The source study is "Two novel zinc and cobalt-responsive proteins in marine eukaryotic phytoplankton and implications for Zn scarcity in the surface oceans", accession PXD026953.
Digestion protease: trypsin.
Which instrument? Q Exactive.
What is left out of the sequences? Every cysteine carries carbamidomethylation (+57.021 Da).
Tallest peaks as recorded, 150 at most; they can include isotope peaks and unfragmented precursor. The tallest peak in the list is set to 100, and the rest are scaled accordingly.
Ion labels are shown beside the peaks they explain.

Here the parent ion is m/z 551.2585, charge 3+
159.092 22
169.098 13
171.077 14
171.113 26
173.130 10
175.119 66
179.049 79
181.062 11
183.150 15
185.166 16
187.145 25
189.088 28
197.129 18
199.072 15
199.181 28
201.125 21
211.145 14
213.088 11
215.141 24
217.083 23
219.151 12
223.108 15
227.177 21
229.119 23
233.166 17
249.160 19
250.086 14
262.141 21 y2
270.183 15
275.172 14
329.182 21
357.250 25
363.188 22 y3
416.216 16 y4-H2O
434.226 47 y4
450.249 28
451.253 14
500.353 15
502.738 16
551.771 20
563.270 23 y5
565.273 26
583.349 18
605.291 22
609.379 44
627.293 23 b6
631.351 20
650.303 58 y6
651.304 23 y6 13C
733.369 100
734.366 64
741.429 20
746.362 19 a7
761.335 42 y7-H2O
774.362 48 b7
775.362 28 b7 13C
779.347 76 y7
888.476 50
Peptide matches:
1. GFGHVEFVESEATDK (99%)
PTMs: none | Formula: C73H106N18O26 | Theoretical neutral mass: 1650.7526 Da | Precursor error: +0.7 ppm | Bond coverage: 8 of 14